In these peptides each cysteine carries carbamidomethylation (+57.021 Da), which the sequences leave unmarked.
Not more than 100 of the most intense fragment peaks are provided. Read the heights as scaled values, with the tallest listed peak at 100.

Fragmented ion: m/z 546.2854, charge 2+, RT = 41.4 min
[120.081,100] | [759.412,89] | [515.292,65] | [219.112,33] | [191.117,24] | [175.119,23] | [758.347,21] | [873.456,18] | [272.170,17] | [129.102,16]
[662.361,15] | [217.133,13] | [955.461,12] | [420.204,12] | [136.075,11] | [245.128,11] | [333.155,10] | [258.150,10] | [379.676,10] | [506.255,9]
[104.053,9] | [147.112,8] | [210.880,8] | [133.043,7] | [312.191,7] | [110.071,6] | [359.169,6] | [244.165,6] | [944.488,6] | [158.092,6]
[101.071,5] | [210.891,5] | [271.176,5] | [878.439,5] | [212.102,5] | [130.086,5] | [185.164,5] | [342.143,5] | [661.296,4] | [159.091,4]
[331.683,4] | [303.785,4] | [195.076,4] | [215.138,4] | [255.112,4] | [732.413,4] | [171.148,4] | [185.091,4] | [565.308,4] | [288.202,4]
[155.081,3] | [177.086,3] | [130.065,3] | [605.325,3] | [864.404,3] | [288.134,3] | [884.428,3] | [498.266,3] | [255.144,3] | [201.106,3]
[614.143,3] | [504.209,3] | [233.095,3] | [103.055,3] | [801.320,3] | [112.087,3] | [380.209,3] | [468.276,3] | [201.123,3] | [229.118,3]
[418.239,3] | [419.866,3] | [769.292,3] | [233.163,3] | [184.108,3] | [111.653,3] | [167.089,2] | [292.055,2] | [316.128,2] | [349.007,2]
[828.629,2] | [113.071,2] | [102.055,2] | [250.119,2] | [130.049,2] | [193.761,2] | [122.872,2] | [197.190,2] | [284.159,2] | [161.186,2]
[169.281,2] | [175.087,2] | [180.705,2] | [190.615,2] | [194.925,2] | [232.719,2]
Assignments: 120.081: F immonium; 759.412: y(7)+; 515.292: y(5)+; 219.112: b(2)+; 191.117: a(2)+; 175.119: y(1)+; 873.456: y(8)+; 662.361: y(6)+; 217.133: internal PF-CO; 245.128: internal PF; 333.155: b(3)+; 258.150: y(5)++; 359.169: internal NPF; 944.488: y(9)+; 158.092: y(1)-NH3+; 212.102: internal NP; 331.683: y(6)++; 498.266: y(5)-NH3+; 112.087: R-NH3 immonium; 380.209: y(7)++; 418.239: y(4)+; 184.108: internal NP-CO; 316.128: b(3)-NH3+
Top candidate: FANPFPAATR
Match confidence: secure
Mods: none | Theoretical neutral mass: 1090.5560 Da | Precursor error: +0.2 ppm | Share of listed intensity explained: 57% | Cleavages seen: 7 of 9 | Order not fixed by the main ion series: A7-T9

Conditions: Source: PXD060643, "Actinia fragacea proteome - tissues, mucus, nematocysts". Material from Actinia fragacea was analysed. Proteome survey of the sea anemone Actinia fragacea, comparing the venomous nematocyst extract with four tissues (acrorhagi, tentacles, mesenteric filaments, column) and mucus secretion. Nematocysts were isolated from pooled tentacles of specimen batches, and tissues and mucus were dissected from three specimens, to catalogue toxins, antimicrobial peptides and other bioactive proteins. Conditions of this sample: extract: SDT buffer protein extract, trypsin digest. The peptides result from digestion with trypsin. These are HCD spectra acquired on Q Exactive HF.